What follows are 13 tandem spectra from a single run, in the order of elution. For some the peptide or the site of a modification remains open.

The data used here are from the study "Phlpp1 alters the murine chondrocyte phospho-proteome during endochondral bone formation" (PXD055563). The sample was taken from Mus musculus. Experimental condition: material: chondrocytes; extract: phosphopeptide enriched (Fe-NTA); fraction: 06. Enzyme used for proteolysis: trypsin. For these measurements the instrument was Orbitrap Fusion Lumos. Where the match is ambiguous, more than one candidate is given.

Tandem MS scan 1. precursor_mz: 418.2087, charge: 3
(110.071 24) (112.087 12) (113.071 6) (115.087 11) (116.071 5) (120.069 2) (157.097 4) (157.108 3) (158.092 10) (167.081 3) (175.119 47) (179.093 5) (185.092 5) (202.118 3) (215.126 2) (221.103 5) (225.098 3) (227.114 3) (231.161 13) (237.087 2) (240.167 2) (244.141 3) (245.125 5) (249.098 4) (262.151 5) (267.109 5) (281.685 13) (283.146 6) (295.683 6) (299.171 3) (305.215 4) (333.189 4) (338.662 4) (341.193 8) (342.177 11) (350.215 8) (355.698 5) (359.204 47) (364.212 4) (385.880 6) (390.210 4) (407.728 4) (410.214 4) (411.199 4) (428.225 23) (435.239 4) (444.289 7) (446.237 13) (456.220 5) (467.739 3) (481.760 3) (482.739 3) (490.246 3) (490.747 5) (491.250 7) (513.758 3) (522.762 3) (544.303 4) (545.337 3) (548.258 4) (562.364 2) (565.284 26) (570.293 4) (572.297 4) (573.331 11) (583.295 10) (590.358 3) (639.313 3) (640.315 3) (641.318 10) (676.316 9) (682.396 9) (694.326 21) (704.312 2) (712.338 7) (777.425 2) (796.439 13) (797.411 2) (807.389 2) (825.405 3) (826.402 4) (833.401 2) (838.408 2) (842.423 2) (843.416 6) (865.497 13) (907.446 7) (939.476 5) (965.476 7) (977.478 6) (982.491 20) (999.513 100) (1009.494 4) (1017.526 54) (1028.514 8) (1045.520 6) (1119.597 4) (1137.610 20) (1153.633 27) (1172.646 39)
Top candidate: [TMTpro]-REHS[Phospho]PSR
Probability correct: 99%
Molecular formula: C42[13C]7H83N16[15N]2O18P
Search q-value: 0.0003
Taxon: Mus musculus
Assigned peaks:
H immonium 110.071
R-17 immonium 112.087
y1-18 157.108
y1-17 158.092
y1 175.119
b1^2 231.161
y2-18 244.141
y2-17 245.125
y2 262.151
y5-98^2 283.146
b2^2 295.683
whole tag 305.215
y3-18 341.193
y3-17 342.177
b3-17^2 355.698
y3 359.204
b3^2 364.212
y4-98 428.225
a2 562.364
y5-98 565.284
b2-17 573.331
b2 590.358
y6-98 694.326
b4-98 796.439

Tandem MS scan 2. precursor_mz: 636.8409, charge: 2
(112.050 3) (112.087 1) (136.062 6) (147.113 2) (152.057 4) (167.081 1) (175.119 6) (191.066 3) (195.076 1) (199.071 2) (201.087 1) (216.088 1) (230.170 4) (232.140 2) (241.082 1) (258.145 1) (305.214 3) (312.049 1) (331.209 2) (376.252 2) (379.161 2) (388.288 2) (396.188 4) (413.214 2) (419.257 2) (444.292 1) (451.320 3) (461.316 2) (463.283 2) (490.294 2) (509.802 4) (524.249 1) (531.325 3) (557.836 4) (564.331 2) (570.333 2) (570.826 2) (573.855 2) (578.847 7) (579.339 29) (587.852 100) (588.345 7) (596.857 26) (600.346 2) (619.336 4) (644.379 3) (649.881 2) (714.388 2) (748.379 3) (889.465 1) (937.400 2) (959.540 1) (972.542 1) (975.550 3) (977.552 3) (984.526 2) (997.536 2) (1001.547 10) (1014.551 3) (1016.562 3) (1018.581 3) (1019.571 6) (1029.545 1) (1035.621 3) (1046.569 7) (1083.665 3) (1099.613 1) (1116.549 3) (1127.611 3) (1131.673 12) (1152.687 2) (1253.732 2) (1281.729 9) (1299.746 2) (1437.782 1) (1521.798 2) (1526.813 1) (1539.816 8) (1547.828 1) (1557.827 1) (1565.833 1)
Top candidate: [TMTpro]-RNS[Phospho]SLVGR
Probability correct: 95%
Molecular formula: C43[13C]7H91N16[15N]2O18P
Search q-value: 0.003
Taxon: Mus musculus
Assigned peaks:
R-17 immonium 112.087
y1 175.119
y2 232.140
whole tag 305.214
y3 331.209
y4 444.292
b1 461.316
y5 531.325
p-98^2 587.852
y6-98 600.346
b3-98 644.379
y7-98 714.388

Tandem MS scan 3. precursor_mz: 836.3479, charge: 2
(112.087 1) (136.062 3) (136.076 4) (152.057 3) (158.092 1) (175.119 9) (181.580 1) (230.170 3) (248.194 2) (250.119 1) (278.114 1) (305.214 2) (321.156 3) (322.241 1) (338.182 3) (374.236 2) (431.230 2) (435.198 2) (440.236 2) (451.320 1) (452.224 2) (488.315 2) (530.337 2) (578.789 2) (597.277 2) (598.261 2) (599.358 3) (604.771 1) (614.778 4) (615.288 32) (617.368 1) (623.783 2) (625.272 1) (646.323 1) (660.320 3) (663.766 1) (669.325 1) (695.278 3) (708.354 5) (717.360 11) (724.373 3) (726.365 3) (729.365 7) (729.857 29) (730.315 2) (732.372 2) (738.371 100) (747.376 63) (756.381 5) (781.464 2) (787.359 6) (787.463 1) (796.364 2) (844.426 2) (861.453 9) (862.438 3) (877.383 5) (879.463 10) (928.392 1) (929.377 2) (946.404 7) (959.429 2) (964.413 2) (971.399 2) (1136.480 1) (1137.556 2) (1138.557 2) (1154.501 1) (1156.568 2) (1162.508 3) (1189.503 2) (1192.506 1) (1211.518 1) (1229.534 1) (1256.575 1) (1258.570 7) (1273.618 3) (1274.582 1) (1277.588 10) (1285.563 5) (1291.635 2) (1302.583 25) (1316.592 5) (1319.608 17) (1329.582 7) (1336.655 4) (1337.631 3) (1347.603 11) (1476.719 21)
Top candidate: [TMTpro]-S[Phospho]RS[Phospho]FDYNYR
Probability correct: 99%
Molecular formula: C61[13C]7H101N17[15N]2O26P2
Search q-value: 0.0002
Taxon: Mus musculus
Assigned peaks:
R-17 immonium 112.087
Y immonium 136.076
y1-17 158.092
y1 175.119
whole tag 305.214
y2-17 321.156
y2 338.182
y3-17 435.198
y3 452.224
b2-98 530.337
y4-18 597.277
y4-17 598.261
y4 615.288
y5 730.315
p-98^2 787.359
y6 877.383
y7-98 946.404
b5-98 959.429

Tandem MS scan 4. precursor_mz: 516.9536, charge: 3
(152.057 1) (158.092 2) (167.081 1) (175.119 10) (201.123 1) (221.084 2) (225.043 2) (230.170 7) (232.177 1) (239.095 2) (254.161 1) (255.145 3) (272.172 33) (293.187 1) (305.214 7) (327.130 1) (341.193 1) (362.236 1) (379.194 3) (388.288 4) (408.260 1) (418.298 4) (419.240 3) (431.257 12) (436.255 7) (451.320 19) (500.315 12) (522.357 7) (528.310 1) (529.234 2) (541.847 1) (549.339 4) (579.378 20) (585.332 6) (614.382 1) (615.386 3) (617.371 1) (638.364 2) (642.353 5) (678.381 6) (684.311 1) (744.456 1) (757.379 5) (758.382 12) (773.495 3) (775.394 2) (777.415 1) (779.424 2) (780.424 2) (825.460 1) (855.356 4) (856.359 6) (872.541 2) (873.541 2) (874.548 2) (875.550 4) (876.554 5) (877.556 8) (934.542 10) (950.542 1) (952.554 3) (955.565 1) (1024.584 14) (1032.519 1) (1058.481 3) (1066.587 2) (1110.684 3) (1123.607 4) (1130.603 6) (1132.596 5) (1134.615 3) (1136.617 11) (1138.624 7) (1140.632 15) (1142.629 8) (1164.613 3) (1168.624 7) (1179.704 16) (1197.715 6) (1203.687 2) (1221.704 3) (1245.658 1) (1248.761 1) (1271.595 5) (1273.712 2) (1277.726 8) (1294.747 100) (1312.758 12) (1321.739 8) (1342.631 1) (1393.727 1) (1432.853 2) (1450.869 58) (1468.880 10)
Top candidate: [TMTpro]-MLEK[TMTpro]S[Phospho]PR
Probability correct: 90%
Molecular formula: C52[13C]14H116N13[15N]4O20PS
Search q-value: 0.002
Taxon: Mus musculus
Assigned peaks:
y1-17 158.092
y1 175.119
y2-18 254.161
y2-17 255.145
y2 272.172
whole tag 305.214
y3-98 341.193
a1 408.260
b1 436.255
b2 549.339
b3 678.381
y4-98 773.495
b4 1110.684
b5-98 1179.704

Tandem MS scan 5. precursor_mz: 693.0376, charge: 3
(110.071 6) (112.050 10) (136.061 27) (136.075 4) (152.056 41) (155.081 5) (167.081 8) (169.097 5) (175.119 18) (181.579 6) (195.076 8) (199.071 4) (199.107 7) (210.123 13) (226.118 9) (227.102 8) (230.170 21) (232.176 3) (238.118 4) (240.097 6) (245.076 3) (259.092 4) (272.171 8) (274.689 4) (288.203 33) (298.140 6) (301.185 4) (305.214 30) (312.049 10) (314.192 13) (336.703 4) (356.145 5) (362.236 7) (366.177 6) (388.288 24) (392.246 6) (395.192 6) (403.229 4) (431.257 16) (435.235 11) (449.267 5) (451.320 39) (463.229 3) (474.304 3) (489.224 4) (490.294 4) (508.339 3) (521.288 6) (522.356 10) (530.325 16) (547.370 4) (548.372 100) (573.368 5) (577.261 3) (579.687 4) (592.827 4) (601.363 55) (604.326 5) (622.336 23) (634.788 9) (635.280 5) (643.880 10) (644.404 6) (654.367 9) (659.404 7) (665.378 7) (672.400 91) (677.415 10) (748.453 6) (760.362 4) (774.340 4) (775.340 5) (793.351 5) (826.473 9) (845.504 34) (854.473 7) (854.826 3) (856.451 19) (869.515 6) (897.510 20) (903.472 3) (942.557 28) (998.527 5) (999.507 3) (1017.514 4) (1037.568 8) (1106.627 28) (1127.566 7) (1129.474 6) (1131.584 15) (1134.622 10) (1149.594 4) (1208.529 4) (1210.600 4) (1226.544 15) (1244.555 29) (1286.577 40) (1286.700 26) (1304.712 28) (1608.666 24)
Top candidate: [TMTpro]-GPAAAPGAAS[Phospho]PPAEPK[TMTpro]
Probability correct: 99%
Molecular formula: C77[13C]14H148N19[15N]4O29P
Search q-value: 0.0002
Taxon: Mus musculus
Assigned peaks:
int. APG 226.118
y2^2 274.689
int. PAE 298.140
whole tag 305.214
b1 362.236
int. PPAE 395.192
y1 451.320
b3 530.325
y2 548.372
a4 573.368
b4 601.363
a5 644.404
y11-98^2 654.367
y3-18 659.404
b5 672.400
y3 677.415
y4 748.453
b7 826.473
y5 845.504
a8 869.515
b8 897.510
y6 942.557
b10-98 1037.568
b11-98 1134.622

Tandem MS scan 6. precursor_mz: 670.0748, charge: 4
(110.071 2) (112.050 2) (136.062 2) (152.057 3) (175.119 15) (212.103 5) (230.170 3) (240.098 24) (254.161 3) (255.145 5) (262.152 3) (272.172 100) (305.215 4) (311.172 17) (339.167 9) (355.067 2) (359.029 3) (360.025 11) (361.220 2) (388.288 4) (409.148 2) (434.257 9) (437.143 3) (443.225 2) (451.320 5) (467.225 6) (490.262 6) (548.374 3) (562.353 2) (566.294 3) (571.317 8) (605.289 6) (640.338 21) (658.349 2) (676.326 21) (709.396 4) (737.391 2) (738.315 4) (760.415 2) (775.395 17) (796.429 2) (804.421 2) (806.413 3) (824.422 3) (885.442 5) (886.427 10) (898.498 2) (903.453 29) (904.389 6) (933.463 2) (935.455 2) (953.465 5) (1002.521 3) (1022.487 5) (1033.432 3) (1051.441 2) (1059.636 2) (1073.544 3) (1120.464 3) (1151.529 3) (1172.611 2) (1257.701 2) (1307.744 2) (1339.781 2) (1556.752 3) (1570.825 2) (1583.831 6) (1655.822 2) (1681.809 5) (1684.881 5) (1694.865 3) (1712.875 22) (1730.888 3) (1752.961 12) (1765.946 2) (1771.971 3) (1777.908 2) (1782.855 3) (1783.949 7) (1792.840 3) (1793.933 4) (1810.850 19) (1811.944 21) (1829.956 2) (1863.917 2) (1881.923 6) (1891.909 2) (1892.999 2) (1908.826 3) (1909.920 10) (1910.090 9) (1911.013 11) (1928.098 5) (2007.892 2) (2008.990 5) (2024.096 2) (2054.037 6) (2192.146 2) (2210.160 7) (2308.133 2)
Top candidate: [TMTpro]-EHS[Phospho]PSES[Phospho]EK[TMTpro]EVVIADPR
Probability correct: 90%
Competing matches: [TMTpro]-EHSPS[Phospho]ES[Phospho]EK[TMTpro]EVVIADPR (5%)
The doubt is over which residue is modified.
Molecular formula: C96[13C]14H181N25[15N]4O43P2
Taxon: Mus musculus
Assigned peaks (best match):
H immonium 110.071
y1 175.119
y2-18 254.161
y2-17 255.145
y2 272.172
whole tag 305.215
b1 434.257
b2 571.317
b3-98 640.338
b4-98 737.391
b3 738.315
b5-98 824.422
y8 898.498
b5-18 904.389
b6-98 953.465
b6-18 1033.432
b6 1051.441
b7-98 1120.464
b9-98 1681.809
b10-98 1810.850
b10 1908.826
b11-98 1909.920
b11 2007.892
b12-98 2008.990
b15-98 2308.133

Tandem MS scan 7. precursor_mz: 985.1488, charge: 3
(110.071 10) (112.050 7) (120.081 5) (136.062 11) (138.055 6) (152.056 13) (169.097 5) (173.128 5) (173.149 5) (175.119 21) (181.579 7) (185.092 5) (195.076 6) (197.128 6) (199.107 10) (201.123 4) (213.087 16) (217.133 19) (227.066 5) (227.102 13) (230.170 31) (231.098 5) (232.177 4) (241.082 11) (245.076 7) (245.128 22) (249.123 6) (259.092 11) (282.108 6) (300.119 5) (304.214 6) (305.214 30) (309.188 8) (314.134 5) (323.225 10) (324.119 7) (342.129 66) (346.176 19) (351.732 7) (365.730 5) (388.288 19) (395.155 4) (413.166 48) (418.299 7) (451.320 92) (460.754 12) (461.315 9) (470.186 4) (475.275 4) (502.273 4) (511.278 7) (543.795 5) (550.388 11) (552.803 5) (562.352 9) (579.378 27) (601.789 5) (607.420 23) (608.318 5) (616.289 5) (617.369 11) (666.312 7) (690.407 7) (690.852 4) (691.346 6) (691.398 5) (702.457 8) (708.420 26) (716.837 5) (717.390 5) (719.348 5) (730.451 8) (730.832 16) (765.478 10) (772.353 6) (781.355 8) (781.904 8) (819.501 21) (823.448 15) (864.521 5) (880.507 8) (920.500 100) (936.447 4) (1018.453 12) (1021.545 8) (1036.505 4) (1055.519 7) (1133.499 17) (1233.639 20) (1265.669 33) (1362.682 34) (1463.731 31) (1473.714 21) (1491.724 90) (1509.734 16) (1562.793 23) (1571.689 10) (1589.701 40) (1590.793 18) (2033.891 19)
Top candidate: [TMTpro]-RSS[Phospho]ISGTEEEEVPFTPDEQK[TMTpro]
Probability correct: 50%
Competing matches: [TMTpro]-RS[Phospho]SISGTEEEEVPFTPDEQK[TMTpro] (45%)
The doubt is over which residue is modified.
Assigned peaks (best match):
F immonium 120.081
int. IS-28 173.128
int. PD-28 185.092
int. VP 197.128
int. TP 199.107
int. IS 201.123
int. PD 213.087
int. PF-28 217.133
int. DE-18 227.066
int. TE 231.098
int. EE-18 241.082
int. DE 245.076
int. PF 245.128
int. FT 249.123
int. EE 259.092
whole tag 305.214
b3-98^2 309.188
int. TPD 314.134
int. PDE-18 324.119
int. PDE 342.129
int. PFT 346.176
b4-98^2 365.730
y1 451.320
y5^2 460.754
b1 461.315
int. PDEQ 470.186
y6-18^2 502.273
y6^2 511.278
b8-98^2 552.803
y2-17 562.352
y2 579.378
b8^2 601.789
b3-98 617.369
b9^2 666.312
y3-18 690.407
y3-17 691.398
y3 708.420
b4-98 730.451
b10^2 730.832
y4 823.448
y5 920.500
y6 1021.545
b7-18 1055.519
b9-98 1233.639
y8 1265.669
b10-98 1362.682
b11-98 1491.724
b11-18 1571.689
b11 1589.701
b12-98 1590.793

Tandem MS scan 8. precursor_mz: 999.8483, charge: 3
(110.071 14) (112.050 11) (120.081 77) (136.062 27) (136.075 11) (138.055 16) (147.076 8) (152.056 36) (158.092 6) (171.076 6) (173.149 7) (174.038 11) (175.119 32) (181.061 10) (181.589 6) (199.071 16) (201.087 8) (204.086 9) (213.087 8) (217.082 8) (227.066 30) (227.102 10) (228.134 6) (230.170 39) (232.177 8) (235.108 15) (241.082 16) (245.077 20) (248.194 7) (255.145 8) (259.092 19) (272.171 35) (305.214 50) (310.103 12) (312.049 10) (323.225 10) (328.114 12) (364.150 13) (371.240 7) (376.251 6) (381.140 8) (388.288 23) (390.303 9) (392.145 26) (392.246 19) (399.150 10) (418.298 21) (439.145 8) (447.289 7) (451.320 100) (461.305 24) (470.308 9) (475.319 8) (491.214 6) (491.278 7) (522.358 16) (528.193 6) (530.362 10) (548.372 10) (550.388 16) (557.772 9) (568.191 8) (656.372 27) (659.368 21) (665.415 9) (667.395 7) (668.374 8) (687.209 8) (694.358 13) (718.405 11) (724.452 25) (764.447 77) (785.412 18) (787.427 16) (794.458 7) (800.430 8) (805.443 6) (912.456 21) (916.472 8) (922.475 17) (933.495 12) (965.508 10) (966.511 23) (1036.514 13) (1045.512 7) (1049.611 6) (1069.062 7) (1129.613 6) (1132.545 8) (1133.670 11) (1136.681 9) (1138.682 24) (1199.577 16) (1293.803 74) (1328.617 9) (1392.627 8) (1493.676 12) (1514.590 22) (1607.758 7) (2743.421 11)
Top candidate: [TMTpro]-LGS[Phospho]DGAEESMETLPK[TMTpro]PSEK[TMTpro]
Probability correct: 98%
Molecular formula: C107[13C]21H213N24[15N]6O46PS
Taxon: Mus musculus
Assigned peaks:
whole tag 305.214
a1 390.303
b1 418.298
y1 451.320
b2 475.319
b4-98 659.368
y3 667.395
y4 764.447
b6-98 787.427
b7-98 916.472
b8-98 1045.512
b9-98 1132.545
y6 1293.803
b11-98 1392.627
b12-98 1493.676

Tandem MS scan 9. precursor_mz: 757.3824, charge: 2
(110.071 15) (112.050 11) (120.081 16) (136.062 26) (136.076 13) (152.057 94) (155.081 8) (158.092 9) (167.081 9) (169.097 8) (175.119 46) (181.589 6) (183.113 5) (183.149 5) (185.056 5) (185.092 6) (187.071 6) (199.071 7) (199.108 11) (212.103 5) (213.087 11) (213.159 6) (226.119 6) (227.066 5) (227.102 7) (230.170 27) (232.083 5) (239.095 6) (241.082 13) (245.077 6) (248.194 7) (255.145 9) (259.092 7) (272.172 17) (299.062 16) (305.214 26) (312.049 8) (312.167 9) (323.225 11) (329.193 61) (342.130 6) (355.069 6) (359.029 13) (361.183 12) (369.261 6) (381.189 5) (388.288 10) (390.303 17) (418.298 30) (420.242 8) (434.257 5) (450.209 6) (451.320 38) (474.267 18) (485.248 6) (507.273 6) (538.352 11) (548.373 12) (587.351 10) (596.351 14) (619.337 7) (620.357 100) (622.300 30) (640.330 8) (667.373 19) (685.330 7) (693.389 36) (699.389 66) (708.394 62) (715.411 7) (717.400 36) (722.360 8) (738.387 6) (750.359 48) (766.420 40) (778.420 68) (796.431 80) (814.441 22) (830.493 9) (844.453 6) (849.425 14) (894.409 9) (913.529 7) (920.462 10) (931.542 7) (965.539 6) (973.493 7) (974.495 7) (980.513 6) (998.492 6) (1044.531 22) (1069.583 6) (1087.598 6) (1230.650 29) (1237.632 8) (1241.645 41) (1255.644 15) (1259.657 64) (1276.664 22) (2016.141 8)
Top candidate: [TMTpro]-ISDPLTSS[Phospho]PGR
Probability correct: 90%
Competing matches: [TMTpro]-ISDPLTS[Phospho]SPGR (10%)
The doubt is over which residue is modified.
Molecular formula: C55[13C]7H106N15[15N]2O24P
Taxon: Mus musculus
Assigned peaks (best match):
y1-17 158.092
y1 175.119
whole tag 305.214
y3-17 312.167
y3 329.193
a1 390.303
b1 418.298
y5-98 485.248
b3 620.357
p-98^2 708.394
y8-98 796.431
b5 830.493
y8 894.409
b6-18 913.529
b6 931.542
y10-98 998.492
b8-98 1087.598

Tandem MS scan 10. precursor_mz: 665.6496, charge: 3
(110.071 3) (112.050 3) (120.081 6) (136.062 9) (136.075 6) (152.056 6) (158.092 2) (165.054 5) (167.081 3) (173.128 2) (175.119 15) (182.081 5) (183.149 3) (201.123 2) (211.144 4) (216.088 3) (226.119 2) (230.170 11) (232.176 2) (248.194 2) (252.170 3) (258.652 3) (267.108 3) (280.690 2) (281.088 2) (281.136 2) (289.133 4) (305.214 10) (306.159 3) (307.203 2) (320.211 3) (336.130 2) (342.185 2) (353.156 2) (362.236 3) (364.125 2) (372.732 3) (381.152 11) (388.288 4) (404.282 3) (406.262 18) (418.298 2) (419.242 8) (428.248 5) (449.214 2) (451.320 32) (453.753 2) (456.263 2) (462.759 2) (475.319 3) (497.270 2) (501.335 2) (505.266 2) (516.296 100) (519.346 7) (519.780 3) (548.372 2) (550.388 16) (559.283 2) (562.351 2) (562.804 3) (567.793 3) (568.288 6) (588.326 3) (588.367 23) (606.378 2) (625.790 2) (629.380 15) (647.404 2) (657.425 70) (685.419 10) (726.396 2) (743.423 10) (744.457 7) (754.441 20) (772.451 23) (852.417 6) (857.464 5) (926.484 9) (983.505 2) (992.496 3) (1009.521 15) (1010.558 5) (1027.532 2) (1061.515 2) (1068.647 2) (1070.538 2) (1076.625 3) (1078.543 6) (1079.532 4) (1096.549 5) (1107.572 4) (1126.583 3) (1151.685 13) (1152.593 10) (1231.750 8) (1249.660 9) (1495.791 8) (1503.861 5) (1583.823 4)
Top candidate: [TMTpro]-TIS[Phospho]PSTS[Phospho]NNIPLMR
Probability correct: 60%
Competing matches: [TMTpro]-TISPS[Phospho]TS[Phospho]NNIPLMR (30%)
The doubt is over which residue is modified.
Assigned peaks (best match):
y1-17 158.092
y1 175.119
y4^2 258.652
y2-17 289.133
whole tag 305.214
y2 306.159
int. PLM 342.185
b1 406.262
y3 419.242
b2-18 501.335
y4 516.296
b2 519.346
b3-98 588.367
y5 629.380
b4-98 685.419
y6-17 726.396
y6 743.423
b5-98 772.451
b5-18 852.417
y7 857.464
y8-98 926.484
y9-98 1027.532

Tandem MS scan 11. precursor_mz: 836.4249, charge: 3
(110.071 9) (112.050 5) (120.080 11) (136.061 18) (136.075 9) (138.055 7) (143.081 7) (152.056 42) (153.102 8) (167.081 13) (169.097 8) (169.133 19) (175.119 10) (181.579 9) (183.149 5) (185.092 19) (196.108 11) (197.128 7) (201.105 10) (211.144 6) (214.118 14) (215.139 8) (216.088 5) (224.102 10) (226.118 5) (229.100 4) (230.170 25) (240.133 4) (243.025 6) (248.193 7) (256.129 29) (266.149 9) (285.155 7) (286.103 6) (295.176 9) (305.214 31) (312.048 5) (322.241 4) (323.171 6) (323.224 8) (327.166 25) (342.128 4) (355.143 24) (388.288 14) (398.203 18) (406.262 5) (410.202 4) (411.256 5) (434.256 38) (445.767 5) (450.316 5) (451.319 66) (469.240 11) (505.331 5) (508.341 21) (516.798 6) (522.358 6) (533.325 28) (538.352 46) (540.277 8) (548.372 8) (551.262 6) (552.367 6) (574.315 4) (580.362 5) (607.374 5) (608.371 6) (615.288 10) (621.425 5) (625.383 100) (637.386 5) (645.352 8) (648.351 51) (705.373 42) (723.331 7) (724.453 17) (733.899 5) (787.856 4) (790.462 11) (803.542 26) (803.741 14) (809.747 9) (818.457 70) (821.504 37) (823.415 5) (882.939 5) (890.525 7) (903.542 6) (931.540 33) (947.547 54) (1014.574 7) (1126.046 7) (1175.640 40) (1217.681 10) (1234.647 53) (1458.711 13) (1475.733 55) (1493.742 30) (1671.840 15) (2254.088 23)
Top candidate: [TMTpro]-EVDGLLTSDPMGS[Phospho]PVSSK[TMTpro]
Probability correct: 99%
Molecular formula: C92[13C]14H178N21[15N]4O39PS
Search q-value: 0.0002
Taxon: Mus musculus
Assigned peaks:
int. PV-28 169.133
int. PV 197.128
int. PM-28 201.105
int. LT 215.139
int. PM 229.100
whole tag 305.214
a1 406.262
y5^2 411.256
b1 434.256
y6-98^2 445.767
y1 451.319
a2 505.331
b2 533.325
y2 538.352
y3-18 607.374
y3 625.383
b3 648.351
b4 705.373
y4 724.453
a5 790.462
b5 818.457
y5 821.504
y6-98 890.525
a6 903.542
b6 931.540
y7-98 947.547
b7-18 1014.574
y9-98 1175.640
b9 1234.647

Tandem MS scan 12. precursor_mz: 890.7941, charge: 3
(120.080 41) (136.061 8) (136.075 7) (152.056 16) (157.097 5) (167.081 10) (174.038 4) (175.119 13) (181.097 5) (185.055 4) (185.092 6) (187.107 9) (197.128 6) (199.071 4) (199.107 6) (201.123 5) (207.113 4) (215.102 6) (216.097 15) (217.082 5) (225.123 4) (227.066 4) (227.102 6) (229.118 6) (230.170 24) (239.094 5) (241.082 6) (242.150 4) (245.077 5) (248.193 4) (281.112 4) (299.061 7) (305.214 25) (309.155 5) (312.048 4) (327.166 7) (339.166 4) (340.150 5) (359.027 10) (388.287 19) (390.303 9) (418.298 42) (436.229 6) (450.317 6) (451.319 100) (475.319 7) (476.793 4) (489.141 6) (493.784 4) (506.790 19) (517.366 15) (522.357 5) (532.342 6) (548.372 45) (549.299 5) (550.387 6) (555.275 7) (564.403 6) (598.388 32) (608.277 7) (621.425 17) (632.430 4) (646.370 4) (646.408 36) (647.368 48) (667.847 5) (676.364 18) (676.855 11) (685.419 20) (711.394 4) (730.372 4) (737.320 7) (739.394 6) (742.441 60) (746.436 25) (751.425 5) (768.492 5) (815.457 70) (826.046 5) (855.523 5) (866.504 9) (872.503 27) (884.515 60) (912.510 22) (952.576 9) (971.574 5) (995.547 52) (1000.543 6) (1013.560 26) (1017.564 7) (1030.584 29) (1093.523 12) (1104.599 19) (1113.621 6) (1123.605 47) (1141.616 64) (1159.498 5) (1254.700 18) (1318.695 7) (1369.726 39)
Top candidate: [TMTpro]-LGGDVS[Phospho]PTQIDVSQFGSFK[TMTpro]
Probability correct: 99%
Molecular formula: C104[13C]14H187N24[15N]4O39P
Taxon: Mus musculus
Assigned peaks:
F immonium 120.080
int. PT-18 181.097
int. VS 187.107
int. PT 199.107
int. ID-28 201.123
int. DV 215.102
int. SQ 216.097
int. ID 229.118
int. QI 242.150
whole tag 305.214
int. PTQ-18 309.155
int. PTQ 327.166
a1 390.303
b1 418.298
y1 451.319
b2 475.319
b3 532.342
int. PTQID 555.275
y2 598.388
b4 647.368
y3 685.419
y4 742.441
b5 746.436
b6-98 815.457
b7-98 912.510
y6-17 1000.543
b8-98 1013.560
y6 1017.564
b8-18 1093.523
y7 1104.599
b9-98 1141.616
b10-98 1254.700
y9 1318.695
b11-98 1369.726

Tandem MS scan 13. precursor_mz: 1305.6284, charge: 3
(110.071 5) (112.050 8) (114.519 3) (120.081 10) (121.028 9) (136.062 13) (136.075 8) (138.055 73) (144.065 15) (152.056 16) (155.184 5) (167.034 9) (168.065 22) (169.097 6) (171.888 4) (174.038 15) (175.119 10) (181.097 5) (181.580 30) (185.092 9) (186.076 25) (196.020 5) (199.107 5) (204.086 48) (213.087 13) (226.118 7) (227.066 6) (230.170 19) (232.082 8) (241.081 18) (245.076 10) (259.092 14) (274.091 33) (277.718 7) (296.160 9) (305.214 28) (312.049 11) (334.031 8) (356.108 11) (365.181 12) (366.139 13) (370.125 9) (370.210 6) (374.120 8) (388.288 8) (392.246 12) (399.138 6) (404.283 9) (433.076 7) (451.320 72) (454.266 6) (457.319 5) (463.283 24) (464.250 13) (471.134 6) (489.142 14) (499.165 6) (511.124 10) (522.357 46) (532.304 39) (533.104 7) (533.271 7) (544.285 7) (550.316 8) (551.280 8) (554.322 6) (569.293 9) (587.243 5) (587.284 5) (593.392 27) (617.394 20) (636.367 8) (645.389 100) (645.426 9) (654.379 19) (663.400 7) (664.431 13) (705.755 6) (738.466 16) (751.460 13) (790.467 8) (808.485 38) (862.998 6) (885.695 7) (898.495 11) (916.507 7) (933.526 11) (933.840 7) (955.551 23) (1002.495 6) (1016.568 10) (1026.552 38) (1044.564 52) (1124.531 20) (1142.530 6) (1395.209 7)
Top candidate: [TMTpro]-SASLPS[Phospho]SQPPTSVSLFGDEDEEDSLFGSAAAK[TMTpro]
Probability correct: 65%
Competing matches: [TMTpro]-SASLPSS[Phospho]QPPTSVSLFGDEDEEDSLFGSAAAK[TMTpro] (15%)
The doubt is over which residue is modified.
Taxon: Mus musculus
Assigned peaks (best match):
F immonium 120.081
int. PPT 296.160
whole tag 305.214
int. EDE-18 356.108
int. EDE 374.120
b1 392.246
y1 451.320
b2 463.283
int. DEDE 489.142
y2 522.357
b3-18 532.304
b3 550.316
int. PPTSVS 569.293
y3 593.392
b4-18 645.389
b4 663.400
y4 664.431
y5 751.460
y6-18 790.467
y6 808.485
b7-98 916.507
y7 955.551
b8-98 1044.564
b8-18 1124.531
b8 1142.530